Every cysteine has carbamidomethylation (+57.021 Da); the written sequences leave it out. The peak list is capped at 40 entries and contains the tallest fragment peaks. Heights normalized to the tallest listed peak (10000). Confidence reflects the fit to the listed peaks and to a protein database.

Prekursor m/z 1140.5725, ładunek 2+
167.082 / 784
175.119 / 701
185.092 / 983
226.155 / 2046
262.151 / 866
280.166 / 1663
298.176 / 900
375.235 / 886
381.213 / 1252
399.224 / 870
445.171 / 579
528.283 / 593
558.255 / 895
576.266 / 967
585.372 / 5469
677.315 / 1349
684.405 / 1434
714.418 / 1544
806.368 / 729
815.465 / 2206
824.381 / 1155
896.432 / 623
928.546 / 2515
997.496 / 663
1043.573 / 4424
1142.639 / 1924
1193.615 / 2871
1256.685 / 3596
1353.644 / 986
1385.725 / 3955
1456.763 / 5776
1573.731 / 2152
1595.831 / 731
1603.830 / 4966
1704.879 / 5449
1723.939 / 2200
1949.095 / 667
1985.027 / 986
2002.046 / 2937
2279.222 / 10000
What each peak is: y13+ (1456.763); y5+ (585.372); y15+ (1704.879); y14+ (1603.830); y9+ (1043.573); y12+ (1385.725); y11+ (1256.685); y18+ (2002.046); y8+ (928.546); y7+ (815.465); y10+ (1142.639); internal-PSL-H2O (280.166); y6+ (714.418); b6+ (677.315); b7+ (824.381); y18-NH3+ (1985.027); internal-PS (185.092); b5+ (576.266); internal-PSL (298.176); b5-H2O+ (558.255); y3+ (375.235); internal-PSLT (399.224); y2+ (262.151); internal-PS-H2O (167.082); b7-H2O+ (806.368); y1+ (175.119); b4-H2O+ (445.171)
Matches:
1) YDPSLTFAENVDLTEPILSR - confident
PTMs: none
Theoretical neutral mass: 2279.1321 Da
Bond coverage: 15 of 19
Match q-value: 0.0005
Protein match: DNA replication licensing factor MCM2 (NEMVEDRAFT_v1g191344, A7SMI2)
Organism: Nematostella vectensis
Neutral mass: 2279.130 Da

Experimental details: Species: Nematostella vectensis. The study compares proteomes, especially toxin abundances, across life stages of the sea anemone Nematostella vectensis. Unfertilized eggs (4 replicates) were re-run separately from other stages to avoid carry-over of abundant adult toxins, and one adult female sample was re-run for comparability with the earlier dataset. Protein cleavage by trypsin. The data come from Q Exactive. The software merged each recognised isotope cluster into one peak at charge 1.